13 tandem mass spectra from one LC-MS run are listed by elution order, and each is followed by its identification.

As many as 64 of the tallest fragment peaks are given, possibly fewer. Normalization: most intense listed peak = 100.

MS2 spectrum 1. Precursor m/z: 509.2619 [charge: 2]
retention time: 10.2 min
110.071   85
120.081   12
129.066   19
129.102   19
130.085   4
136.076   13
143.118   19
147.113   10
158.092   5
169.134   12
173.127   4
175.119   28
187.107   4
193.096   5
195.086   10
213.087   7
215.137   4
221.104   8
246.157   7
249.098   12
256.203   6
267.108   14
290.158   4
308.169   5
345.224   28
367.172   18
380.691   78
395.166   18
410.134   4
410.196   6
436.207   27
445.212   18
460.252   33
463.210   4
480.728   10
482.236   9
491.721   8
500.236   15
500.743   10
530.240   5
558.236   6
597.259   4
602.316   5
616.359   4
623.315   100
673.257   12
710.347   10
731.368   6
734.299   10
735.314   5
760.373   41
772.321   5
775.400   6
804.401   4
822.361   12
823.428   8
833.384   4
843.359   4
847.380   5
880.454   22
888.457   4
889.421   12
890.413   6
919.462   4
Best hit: HGIIDSGYR (very strong, 99%)
Modified residues: none | Precursor error: +5.2 ppm
Peaks accounted for: 623.315 = b6 | 110.071 = imm(H) | 175.119 = y1 | 880.454 = y8 | 136.076 = imm(Y) | 195.086 = b2 | 500.743 = p-NH3 2+ | 710.347 = y6 | 482.236 = y4 | 823.428 = y7 | 158.092 = y1-NH3 | 308.169 = b3 | 290.158 = b3-H2O | 597.259 = y5

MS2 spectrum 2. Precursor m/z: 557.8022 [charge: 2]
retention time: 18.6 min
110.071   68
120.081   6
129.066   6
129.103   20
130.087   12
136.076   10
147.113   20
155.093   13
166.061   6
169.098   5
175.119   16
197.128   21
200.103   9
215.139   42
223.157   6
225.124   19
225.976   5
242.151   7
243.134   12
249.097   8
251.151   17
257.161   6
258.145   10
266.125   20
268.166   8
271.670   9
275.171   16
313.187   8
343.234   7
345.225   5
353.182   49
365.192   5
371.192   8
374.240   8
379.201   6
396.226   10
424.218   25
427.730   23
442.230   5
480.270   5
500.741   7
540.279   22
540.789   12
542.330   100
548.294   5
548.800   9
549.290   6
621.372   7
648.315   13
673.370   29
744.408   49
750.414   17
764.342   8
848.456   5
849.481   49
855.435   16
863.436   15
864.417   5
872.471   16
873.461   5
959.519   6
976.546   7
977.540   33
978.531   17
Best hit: ELQAMPAVQK (very strong, 99%)
Modified residues: none | Precursor error: +4.1 ppm
Peaks accounted for: 542.330 = y5 | 353.182 = b3-H2O | 744.408 = y7 | 215.139 = a2 | 673.370 = y6 | 424.218 = b4-H2O | 147.113 = y1 | 129.103 = y1-H2O | 225.124 = b2-H2O | 275.171 = y2 | 855.435 = y8-NH3 | 872.471 = y8 | 243.134 = b2 | 130.087 = y1-NH3 | 396.226 = PAVQ internal | 258.145 = y2-NH3 | 271.670 = y5 2+ | 200.103 = QA internal | 548.800 = p-H2O 2+ | 371.192 = b3 | 313.187 = LQA internal | 374.240 = y3 | 268.166 = PAV internal | 242.151 = LQ internal | 257.161 = y2-H2O | 549.290 = p-NH3 2+ | 169.098 = PA internal | 442.230 = b4

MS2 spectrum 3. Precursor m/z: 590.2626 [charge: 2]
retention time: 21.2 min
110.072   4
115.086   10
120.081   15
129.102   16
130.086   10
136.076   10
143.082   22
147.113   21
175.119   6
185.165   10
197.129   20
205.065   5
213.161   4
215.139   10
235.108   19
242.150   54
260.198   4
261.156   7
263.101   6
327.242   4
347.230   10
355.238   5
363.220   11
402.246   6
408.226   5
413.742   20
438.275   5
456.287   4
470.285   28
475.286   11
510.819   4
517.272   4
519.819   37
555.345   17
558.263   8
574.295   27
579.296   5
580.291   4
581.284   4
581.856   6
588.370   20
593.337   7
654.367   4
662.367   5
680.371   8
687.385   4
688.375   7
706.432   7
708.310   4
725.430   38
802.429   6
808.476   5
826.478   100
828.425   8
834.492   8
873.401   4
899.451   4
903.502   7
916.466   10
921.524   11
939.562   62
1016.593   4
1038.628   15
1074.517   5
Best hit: M[Oxidation]GM[Oxidation]SSVFFNK (strong, 90%)
Modified residues: oxidation on M1 and oxidation on M3 | Precursor error: +0.5 ppm
Peaks accounted for: 147.113 = y1 | 129.102 = y1-H2O | 120.081 = imm(F) | 130.086 = y1-NH3 | 828.425 = y7 | 558.263 = p-CH4SO 2+ | 261.156 = y2 | 408.226 = y3 | 205.065 = b2 | 654.367 = y5
Likely interfering peptide: AAVITHLQSLK, 2+, precursor 590.86. Ions: 143.082 = b2 | 242.150 = b3 | 260.198 = y2 | 347.230 = y3 | 355.238 = b4 | 475.286 = y4 | 588.370 = y5 | 725.430 = y6 | 826.478 = y7 | 939.562 = y8 | 1038.628 = y9

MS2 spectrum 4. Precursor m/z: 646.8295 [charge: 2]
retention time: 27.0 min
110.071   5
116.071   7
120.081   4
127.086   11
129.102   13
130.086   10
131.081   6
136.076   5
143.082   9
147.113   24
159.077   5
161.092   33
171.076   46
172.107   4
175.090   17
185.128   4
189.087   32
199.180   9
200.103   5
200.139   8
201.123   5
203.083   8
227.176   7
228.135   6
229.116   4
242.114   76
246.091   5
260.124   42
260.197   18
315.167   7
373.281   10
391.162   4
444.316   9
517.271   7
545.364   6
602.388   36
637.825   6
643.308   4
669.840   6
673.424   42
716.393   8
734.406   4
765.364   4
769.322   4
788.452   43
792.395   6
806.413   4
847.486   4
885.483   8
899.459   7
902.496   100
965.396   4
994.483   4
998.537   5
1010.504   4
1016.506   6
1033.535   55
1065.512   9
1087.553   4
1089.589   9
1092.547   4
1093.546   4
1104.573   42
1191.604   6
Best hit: TSAMNDAGTALLK (very strong, 99%)
Modified residues: none | Precursor error: +0.2 ppm
Peaks accounted for: 902.496 = y9 | 242.114 = b3-H2O | 1033.535 = y10 | 171.076 = b2-H2O | 788.452 = y8 | 260.124 = b3 | 673.424 = y7 | 1104.573 = y11 | 602.388 = y6 | 161.092 = a2 | 189.087 = b2 | 147.113 = y1 | 260.197 = y2 | 175.090 = AM-CO internal | 129.102 = y1-H2O | 130.086 = y1-NH3 | 373.281 = y3 | 199.180 = LL-CO internal | 444.316 = y4 | 203.083 = AM internal | 517.271 = y10 2+ | 227.176 = LL internal | 1191.604 = y12 | 637.825 = p-H2O 2+ | 545.364 = y5 | 1016.506 = y10-NH3 | 131.081 = SA-CO internal | 159.077 = SA internal | 246.091 = MN internal | 1087.553 = y11-NH3 | 391.162 = b4 | 185.128 = AL internal

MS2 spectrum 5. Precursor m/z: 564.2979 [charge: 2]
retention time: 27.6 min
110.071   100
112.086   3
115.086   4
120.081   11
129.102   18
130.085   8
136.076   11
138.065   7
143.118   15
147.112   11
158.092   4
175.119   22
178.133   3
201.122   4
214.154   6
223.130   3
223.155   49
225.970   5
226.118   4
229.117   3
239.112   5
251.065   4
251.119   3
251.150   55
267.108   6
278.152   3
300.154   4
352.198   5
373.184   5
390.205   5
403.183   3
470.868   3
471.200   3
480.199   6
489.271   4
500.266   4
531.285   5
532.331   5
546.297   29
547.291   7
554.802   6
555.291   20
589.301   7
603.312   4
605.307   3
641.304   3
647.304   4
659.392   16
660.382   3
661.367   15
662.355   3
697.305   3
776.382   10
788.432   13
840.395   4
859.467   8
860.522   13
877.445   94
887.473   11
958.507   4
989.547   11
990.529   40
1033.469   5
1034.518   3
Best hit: HLTDEMLLR (very strong, 99%)
Modified residues: none | Precursor error: +0.7 ppm
Peaks accounted for: 110.071 = imm(H) | 877.445 = y7 | 251.150 = b2 | 223.155 = a2 | 990.529 = y8 | 175.119 = y1 | 555.291 = p-H2O 2+ | 661.367 = y5 | 352.198 = b3 | 532.331 = y4 | 158.092 = y1-NH3 | 840.395 = b7 | 112.086 = imm(R-NH3)

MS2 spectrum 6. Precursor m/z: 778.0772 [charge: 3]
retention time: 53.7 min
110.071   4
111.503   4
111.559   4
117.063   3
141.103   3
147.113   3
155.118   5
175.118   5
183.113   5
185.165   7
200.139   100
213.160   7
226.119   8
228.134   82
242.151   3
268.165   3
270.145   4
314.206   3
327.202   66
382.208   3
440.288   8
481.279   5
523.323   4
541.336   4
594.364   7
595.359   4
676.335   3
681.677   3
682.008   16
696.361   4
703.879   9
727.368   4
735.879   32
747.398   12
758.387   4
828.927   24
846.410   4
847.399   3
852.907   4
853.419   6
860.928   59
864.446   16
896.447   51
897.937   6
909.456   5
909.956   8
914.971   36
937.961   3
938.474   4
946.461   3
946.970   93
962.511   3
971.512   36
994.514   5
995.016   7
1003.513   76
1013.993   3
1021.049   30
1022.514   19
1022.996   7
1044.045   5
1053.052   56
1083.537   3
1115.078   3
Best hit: NIVLTAYSPFGSPARPPEM[Oxidation]IR (strong, 90%)
Modified residues: oxidation on M19 | Precursor error: +2.2 ppm
Peaks accounted for: 200.139 = a2 | 946.970 = y17 2+ | 228.134 = b2 | 1003.513 = y18 2+ | 327.202 = b3 | 860.928 = y15 2+ | 1053.052 = y19 2+ | 896.447 = y16 2+ | 914.971 = y17-CH4SO 2+ | 971.512 = y18-CH4SO 2+ | 735.879 = y13 2+ | 1021.049 = y19-CH4SO 2+ | 828.927 = y15-CH4SO 2+ | 864.446 = y16-CH4SO 2+ | 703.879 = y13-CH4SO 2+ | 440.288 = b4 | 185.165 = IV-CO internal | 213.160 = IV internal | 995.016 = y18-H2O 2+ isotope | 594.364 = b6-H2O | 994.514 = y18-H2O 2+ | 175.118 = y1 | 1044.045 = y19-H2O 2+ | 541.336 = b5 | 758.387 = y6 | 523.323 = b5-H2O | 727.368 = y13-NH3 2+ | 314.206 = VLT internal | 937.961 = y17-H2O 2+

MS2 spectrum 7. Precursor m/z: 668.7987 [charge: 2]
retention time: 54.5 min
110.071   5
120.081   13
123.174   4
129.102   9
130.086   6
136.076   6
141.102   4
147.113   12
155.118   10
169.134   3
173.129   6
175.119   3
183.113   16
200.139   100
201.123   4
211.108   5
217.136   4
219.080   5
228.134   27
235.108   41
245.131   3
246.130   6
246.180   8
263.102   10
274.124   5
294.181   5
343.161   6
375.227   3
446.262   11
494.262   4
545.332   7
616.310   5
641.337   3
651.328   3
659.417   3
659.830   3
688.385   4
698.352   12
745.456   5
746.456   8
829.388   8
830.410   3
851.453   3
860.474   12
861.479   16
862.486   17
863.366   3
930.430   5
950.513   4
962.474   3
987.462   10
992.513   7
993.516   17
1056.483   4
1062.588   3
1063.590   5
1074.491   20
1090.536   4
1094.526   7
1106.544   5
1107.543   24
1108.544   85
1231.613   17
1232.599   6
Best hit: DFSGTMGFAEFK (very strong, 99%)
Modified residues: none | Precursor error: +1.7 ppm
Peaks accounted for: 235.108 = a2 | 1074.491 = y10 | 120.081 = imm(F) | 698.352 = y6 | 147.113 = y1 | 263.102 = b2 | 987.462 = y9 | 129.102 = y1-H2O | 829.388 = y7 | 130.086 = y1-NH3 | 294.181 = y2 | 930.430 = y8 | 494.262 = y4 | 1056.483 = y10-H2O | 641.337 = y5
Likely interfering peptide: NLDMDSIVAEVK, 2+, precursor 667.34. Ions: 228.134 = b2 | 246.180 = y2 | 343.161 = b3 | 446.262 = y4 | 545.332 = y5 | 860.474 = y8 | 1106.544 = y10

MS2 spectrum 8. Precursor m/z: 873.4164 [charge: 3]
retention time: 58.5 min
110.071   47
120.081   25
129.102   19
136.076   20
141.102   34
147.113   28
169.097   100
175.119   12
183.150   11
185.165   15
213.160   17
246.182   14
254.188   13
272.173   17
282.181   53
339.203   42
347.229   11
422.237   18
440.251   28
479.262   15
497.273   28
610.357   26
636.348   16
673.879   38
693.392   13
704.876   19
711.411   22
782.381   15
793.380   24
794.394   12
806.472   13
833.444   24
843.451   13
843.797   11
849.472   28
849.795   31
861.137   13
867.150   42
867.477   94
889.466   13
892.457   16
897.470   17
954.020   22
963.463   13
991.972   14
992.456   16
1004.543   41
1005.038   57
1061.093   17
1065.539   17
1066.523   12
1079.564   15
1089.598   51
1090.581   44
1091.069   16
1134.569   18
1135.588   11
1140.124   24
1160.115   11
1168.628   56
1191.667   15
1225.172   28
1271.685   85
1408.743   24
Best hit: VLFEM[Oxidation]GPEYSDTVELVSFHSTSK (strong, 90%)
Modified residues: oxidation on M5 | Precursor error: +0.6 ppm
Peaks accounted for: 110.071 = imm(H) | 147.113 = y1 | 120.081 = imm(F) | 793.380 = y7 | 136.076 = imm(Y) | 129.102 = y1-H2O | 1134.569 = y10 | 213.160 = b2 | 892.457 = y8 | 185.165 = a2 | 991.972 = y18 2+ | 963.463 = y17 2+

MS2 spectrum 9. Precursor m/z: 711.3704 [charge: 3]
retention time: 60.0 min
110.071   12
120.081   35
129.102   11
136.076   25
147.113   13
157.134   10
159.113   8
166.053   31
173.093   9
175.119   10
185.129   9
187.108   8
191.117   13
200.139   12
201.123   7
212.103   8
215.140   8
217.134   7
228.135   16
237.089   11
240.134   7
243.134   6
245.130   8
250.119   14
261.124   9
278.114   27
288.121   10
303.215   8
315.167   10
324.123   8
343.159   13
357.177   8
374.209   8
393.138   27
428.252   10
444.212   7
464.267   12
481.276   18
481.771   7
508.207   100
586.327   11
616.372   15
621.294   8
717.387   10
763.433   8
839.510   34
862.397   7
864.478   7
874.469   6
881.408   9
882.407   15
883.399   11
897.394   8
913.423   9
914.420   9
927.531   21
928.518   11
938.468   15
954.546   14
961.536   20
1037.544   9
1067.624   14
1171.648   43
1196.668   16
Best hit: SVQLVLEEEGSPTFPATISK (strong, 90%)
Modified residues: none | Precursor error: -7.3 ppm
Peaks accounted for: 120.081 = imm(F) | 961.536 = y9 | 481.276 = y9 2+ | 616.372 = y6 | 147.113 = y1 | 129.102 = y1-H2O | 428.252 = b4 | 315.167 = b3 | 159.113 = a2 | 763.433 = y7 | 187.108 = b2 | 864.478 = y8

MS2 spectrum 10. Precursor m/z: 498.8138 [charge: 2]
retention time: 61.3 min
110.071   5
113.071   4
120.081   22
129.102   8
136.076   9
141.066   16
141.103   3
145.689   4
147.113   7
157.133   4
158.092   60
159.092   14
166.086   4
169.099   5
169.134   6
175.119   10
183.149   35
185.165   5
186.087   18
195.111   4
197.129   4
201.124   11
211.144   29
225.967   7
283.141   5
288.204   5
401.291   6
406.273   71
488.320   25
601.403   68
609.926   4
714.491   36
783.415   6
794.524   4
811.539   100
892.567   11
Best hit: NAPLLSLLR (very strong, 99%)
Modified residues: none | Precursor error: +0.3 ppm
Peaks accounted for: 811.539 = y7 | 406.273 = y7 2+ | 601.403 = y5 | 158.092 = a2 | 714.491 = y6 | 183.149 = PL-CO internal | 211.144 = PL internal | 488.320 = y4 | 186.087 = b2 | 201.124 = LS internal | 175.119 = y1 | 401.291 = y3 | 288.204 = y2 | 169.099 = AP internal | 283.141 = b3 | 794.524 = y7-NH3 | 141.103 = AP-CO internal

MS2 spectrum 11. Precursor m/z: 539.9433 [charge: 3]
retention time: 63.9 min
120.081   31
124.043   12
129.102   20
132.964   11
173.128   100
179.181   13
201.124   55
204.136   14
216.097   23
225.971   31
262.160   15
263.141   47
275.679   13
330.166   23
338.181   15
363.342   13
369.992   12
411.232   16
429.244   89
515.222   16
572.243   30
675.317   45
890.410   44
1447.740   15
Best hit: SIVTDLVSQMDPQGK (strong, 90%)
Modified residues: none | Precursor error: +0.1 ppm
Peaks accounted for: 173.128 = a2 | 429.244 = y4 | 201.124 = b2 | 675.317 = y6 | 890.410 = y8 | 330.166 = TDL internal | 216.097 = SQ internal | 129.102 = y1-H2O | 204.136 = y2

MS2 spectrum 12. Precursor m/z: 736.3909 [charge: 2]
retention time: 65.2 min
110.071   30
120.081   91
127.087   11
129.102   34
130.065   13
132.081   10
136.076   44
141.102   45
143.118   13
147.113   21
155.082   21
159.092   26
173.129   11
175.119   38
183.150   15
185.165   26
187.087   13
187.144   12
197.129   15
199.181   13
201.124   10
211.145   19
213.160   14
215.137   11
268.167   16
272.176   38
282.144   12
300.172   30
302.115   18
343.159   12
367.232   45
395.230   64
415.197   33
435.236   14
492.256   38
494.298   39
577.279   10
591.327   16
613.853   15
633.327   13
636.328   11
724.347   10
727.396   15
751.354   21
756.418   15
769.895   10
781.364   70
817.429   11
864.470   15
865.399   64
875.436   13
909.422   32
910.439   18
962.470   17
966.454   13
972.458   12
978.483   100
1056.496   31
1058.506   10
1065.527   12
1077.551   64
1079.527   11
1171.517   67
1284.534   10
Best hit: [Gln->pyro-Glu]-QAVIVLNC[Carbamidomethyl]VGPYR (very strong, 99%)
Modified residues: cyclisation to pyroglutamate on the N-terminus and carbamidomethylation on C8 | Precursor error: +1.3 ppm
Peaks accounted for: 978.483 = y8 | 1077.551 = y9 | 395.230 = b4 | 865.399 = y7 | 367.232 = a4 | 136.076 = imm(Y) | 494.298 = b5 | 175.119 = y1 | 492.256 = y4 | 751.354 = y6 | 155.082 = a2 | 591.327 = y5 | 435.236 = y3 | 282.144 = b3
Likely interfering peptide: LWDFQGFEC[Carbamidomethyl]IR, 2+, precursor 735.85. Ions: 300.172 = b2 | 415.197 = b3 | 577.279 = y4 | 724.347 = y5 | 781.364 = y6 | 909.422 = y7 | 1056.496 = y8 | 1171.517 = y9

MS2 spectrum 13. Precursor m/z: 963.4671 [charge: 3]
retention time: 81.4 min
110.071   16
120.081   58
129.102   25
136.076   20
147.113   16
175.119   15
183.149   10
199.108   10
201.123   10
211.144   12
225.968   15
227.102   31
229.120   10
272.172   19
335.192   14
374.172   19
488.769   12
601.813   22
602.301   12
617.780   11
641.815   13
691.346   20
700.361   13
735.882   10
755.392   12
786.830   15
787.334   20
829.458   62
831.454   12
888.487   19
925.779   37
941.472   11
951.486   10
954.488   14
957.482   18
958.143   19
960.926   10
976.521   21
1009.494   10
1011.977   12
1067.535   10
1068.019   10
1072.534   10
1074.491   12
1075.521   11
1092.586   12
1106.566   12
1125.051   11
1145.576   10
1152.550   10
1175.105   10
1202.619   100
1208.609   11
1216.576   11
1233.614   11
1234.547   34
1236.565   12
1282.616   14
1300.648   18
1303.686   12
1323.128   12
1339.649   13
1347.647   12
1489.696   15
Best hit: LPGGDTTLLSDETVAAIC[Carbamidomethyl]C[Carbamidomethyl]TLHEVTSK (strong, 90%)
Modified residues: carbamidomethylation on C18 and carbamidomethylation on C19 | Precursor error: -5.1 ppm
Peaks accounted for: 925.779 = y26 3+ | 1234.547 = y10 | 129.102 = y1-H2O | 147.113 = y1 | 110.071 = imm(H) | 1282.616 = y23 2+ | 335.192 = y3 | 700.361 = y6 | 1339.649 = y25 2+ | 1347.647 = y11 | 211.144 = b2 | 755.392 = b8 | 617.780 = y10 2+ | 1216.576 = y22-NH3 2+ | 183.149 = a2

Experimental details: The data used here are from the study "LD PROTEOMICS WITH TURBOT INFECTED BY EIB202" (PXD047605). In terms of species, the sample is from Scophthalmus maximus. Recorded for this sample: material: liver lipid droplets; time: 48 hours post-injection; treatment: PBS injection (control). The enzyme used for digestion was trypsin. Instrument and fragmentation method: Q Exactive HF, HCD.